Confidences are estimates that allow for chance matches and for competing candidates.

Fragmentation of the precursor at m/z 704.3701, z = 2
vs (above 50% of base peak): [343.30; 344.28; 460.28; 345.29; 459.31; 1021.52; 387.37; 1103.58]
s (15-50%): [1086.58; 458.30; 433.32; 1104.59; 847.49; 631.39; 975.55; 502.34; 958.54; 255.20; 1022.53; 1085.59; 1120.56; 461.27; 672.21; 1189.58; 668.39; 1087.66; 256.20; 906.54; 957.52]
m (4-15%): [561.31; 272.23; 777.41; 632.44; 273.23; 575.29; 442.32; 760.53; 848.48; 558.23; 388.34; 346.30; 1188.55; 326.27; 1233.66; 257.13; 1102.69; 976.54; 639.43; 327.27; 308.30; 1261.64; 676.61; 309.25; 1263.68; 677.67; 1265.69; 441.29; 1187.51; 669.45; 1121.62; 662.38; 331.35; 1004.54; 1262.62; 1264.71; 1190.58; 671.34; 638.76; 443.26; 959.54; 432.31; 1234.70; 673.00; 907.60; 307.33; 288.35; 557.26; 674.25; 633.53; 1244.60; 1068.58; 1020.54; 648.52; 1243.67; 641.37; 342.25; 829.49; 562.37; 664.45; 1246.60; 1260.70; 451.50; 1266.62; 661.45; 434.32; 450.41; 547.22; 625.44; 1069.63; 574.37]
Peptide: (+304.21)-QQSEEDVLR (secure)
Modifications: an iTRAQ 8-plex tag on the N-terminus | Precursor error: -3.7 ppm | Matched intensity: 35% | Bonds covered: 8 of 8
Labelled peaks: 1021.52: b(6); 387.37: y(3); 1103.58: b(7)-NH3; 433.32: b(1); 1104.59: b(7)-NH3 isotope; 847.49: y(7); 631.39: y(5) or b(3)-NH3; 975.55: y(8); 502.34: y(4); 958.54: y(8)-NH3; 1022.53: b(6) isotope; 1120.56: b(7); 906.54: b(5); 957.52: y(8)-H2O; 561.31: b(2); 777.41: b(4); 848.48: y(7) isotope; 388.34: y(3) isotope; 1233.66: b(8); 976.54: y(8) isotope; 1121.62: b(7) isotope; 1004.54: b(6)-NH3; 959.54: y(8)-NH3 isotope; 1234.70: b(8) isotope; 907.60: b(5) isotope; 288.35: y(2); 648.52: b(3); 829.49: y(7)-H2O; 562.37: b(2) isotope; 434.32: b(1) isotope

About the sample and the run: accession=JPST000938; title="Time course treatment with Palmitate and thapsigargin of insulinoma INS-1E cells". The sample material stems from Rattus rattus. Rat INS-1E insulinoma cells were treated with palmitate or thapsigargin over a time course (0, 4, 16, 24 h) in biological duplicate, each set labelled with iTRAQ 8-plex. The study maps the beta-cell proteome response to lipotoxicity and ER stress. Recorded for this sample: material: INS-1E insulinoma cells; strain: INS-1E. Enzymatic digestion was performed using trypsin. Acquisition details: instrument LTQ Orbitrap Velos, fragmentation CID. MS2 resolution: low (0.5 m/z tolerance).